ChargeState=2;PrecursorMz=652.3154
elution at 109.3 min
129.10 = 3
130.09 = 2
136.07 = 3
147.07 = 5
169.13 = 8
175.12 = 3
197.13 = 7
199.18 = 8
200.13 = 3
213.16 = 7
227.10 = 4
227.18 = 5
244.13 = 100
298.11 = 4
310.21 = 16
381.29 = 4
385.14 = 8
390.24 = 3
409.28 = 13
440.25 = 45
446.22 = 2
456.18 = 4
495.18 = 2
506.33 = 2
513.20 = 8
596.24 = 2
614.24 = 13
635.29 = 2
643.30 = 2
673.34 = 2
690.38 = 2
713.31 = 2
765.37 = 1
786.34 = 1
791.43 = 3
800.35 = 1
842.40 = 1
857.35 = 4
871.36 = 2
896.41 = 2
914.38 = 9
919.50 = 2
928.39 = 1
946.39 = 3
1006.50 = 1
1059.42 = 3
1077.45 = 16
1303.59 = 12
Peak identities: y2 = 298.11; y3 = 385.14; y4 = 456.18; y5 = 513.20; y6 = 614.24; y7 = 713.31; y8 = 800.35; y10 = 914.38; y11 = 1077.45; b2 = 227.18; b3 = 390.24; b7 = 690.38; b8 = 791.43; b10 = 919.50; b11 = 1006.50; y1-NH3 = 130.09; y5-H2O = 495.18; y6-H2O = 596.24; y11-H2O = 1059.42; a2 = 199.18; prec-H2O²⁺ = 643.30; internal GSV = 244.13; immonium Y = 136.07
Proposed peptide: IIYGGSVTGASC[Trioxidation]K, 0.90
Calculated monoisotopic mass: 1302.6126 Da | Precursor mass error: +2.8 ppm | Intensity explained: 57% | Bonds covered: 9 of 12 | Observed mass: 1302.616 Da

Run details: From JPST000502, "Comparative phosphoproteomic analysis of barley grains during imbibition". The study asks how after-ripening, which reduces grain dormancy, changes phosphosignaling in barley embryos during water imbibition. Freshly harvested and after-ripened half-grains were imbibed for 0, 1, 3 and 10 h, and the phosphoproteomes of the dissected embryos were compared. Sample details: organism: Hordeum vulgare; strain: Golden Promise; material: embryo; extract: phosphopeptide enrichment (HAMMOC, titania). Proteins were cut into peptides with trypsin. Instrument of acquisition: TripleTOF 5600.